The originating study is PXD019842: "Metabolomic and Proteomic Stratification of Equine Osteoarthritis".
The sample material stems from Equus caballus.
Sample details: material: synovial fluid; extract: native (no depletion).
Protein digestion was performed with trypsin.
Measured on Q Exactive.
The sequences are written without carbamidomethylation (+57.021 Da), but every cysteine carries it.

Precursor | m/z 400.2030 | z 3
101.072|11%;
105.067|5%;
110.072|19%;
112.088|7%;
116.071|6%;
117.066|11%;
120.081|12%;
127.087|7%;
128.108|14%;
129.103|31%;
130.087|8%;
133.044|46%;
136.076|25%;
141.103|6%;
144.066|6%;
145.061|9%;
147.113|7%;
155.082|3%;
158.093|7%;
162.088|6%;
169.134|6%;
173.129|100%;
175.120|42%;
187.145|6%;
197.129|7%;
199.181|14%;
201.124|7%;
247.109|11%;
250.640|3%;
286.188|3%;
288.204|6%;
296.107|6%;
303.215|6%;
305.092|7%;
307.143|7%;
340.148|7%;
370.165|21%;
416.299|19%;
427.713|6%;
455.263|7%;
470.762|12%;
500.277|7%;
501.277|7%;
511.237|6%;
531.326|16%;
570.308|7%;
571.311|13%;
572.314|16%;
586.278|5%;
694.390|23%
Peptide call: SISGCYDLKR (0.99)
Modifications: only the fixed ones | Share of listed intensity explained: 48% | Bonds covered: 7 of 9 | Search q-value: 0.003 | Taxon: Equus caballus | Neutral mass: 1197.587 Da | Peptide ends: one end was not made by the enzyme | Order taken from the database: S1-I2, S3-G4
Marked peaks:
101.072|11% (none);
105.067|5% (none);
110.072|19% (none);
112.088|7% (R-NH3 immonium);
116.071|6% (none);
117.066|11% (none);
120.081|12% (none);
127.087|7% (none);
128.108|14% (none);
129.103|31% (none);
130.087|8% (none);
133.044|46% (C(cam) immonium);
136.076|25% (Y immonium);
141.103|6% (none);
144.066|6% (none);
145.061|9% (none);
147.113|7% (none);
155.082|3% (none);
158.093|7% (y1-NH3);
162.088|6% (none);
169.134|6% (none);
173.129|100% (a2);
175.120|42% (y1);
187.145|6% (none);
197.129|7% (none);
199.181|14% (none);
201.124|7% (b2);
247.109|11% (none);
250.640|3% (none);
286.188|3% (y2-NH3);
288.204|6% (none);
296.107|6% (none);
303.215|6% (y2);
305.092|7% (int SGC);
307.143|7% (none);
340.148|7% (none);
370.165|21% (none);
416.299|19% (y3);
427.713|6% (y6^2+);
455.263|7% (none);
470.762|12% (none);
500.277|7% (none);
501.277|7% (none);
511.237|6% (none);
531.326|16% (y4);
570.308|7% (none);
571.311|13% (none);
572.314|16% (none);
586.278|5% (none);
694.390|23% (y5)